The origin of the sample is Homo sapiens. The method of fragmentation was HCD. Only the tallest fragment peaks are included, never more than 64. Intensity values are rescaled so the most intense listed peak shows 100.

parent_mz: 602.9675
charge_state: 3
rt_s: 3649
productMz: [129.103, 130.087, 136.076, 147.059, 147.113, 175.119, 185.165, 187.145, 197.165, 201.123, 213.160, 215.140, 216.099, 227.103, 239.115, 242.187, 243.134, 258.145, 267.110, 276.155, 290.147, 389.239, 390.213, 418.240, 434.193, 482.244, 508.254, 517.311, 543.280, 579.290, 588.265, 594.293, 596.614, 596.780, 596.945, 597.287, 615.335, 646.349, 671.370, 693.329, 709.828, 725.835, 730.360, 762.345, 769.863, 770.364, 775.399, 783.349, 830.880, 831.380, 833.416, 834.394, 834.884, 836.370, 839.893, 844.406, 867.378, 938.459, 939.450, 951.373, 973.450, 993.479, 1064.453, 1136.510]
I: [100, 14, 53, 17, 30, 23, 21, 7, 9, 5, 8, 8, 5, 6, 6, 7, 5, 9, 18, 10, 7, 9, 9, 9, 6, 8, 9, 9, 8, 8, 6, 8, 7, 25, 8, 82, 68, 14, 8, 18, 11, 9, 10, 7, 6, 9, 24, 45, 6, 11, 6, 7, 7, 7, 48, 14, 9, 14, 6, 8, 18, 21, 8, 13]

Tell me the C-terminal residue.
Lysine, written K.

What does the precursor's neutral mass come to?
Result 1805.881 Da; calc: (m/z − 1.00728) × 3.

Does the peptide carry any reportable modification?
None.

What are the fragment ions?
- y1, 147.113
- y2, 276.155
- y3, 389.239
- y5, 615.335
- y6, 730.360
- y7, 844.406
- y8, 973.450
- y9, 1136.510
- y12++, 725.835
- y13++, 783.349
- y14++, 839.893
- b2, 242.187
- b5, 543.280
- b6, 671.370
- b8++, 482.244
- b10++, 596.780
- b12++, 709.828
- b14++, 830.880
- y1-H2O, 129.103
- y1-NH3, 130.087
- y2-H2O, 258.145
- y14-NH3++, 831.380
- b10-NH3++, 588.265
- precursor-NH3+++, 597.287
- int(EL-CO), 215.140
- int(PE), 227.103
- int(EL), 243.134
- Y immonium, 136.076

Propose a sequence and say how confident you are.
- KLDADKYENDPELEK (near certain)

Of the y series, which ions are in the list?
y1, y2, y3, y5, y6, y7, y8, y9, y12, y13 and y14.

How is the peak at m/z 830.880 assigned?
The peak at m/z 830.880 comes from b14++, that is, the first 14 residues (KLDADKYENDPELE), charge 2+.

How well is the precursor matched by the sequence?
The m/z calculates to 602.9634, so the error is +6.8 ppm.